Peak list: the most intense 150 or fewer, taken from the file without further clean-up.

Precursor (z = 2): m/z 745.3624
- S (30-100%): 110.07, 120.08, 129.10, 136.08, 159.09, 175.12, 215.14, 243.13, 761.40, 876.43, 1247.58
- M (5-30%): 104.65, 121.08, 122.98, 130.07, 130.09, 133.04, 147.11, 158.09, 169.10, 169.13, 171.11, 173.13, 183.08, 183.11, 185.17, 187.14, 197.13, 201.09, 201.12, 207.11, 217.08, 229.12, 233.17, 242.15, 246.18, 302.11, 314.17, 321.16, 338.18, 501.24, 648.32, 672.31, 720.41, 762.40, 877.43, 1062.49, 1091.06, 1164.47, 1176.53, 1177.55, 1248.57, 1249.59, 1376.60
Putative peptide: IEANWDLFYYR, 99%
Chemical formula: C72H96N16O19 | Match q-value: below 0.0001 | Protein's organism: Mus musculus | Measured neutral mass: 1488.710 Da | Residues the ladder does not order: I1-E2
Assignments: imm. F at 120.08; imm. F M+1 at 121.08; imm. Y at 136.08; y1-NH3 at 158.09; imm. W at 159.09; y1 at 175.12; internal EA-H2O at 183.08; internal EA at 201.09; internal DL-CO at 201.12; a2 at 215.14; internal DL at 229.12; b2 at 243.13; internal WD at 302.11; b3 at 314.17; y2-NH3 at 321.16; y2 at 338.18; y3 at 501.24; y4 at 648.32; y5 at 761.40; y5 M+1 at 762.40; y6 at 876.43; y6 M+1 at 877.43; y7 at 1062.49; y8 at 1176.53; y9 at 1247.58; y9 M+1 at 1248.57

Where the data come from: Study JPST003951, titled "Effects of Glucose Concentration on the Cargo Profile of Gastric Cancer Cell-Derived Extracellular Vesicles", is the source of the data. The sample originates from Mus musculus. Experimental condition: strain: GAN-KP gastric cancer cells; material: extracellular vesicles from conditioned medium. Proteins were proteolysed with trypsin. Recorded on Q Exactive.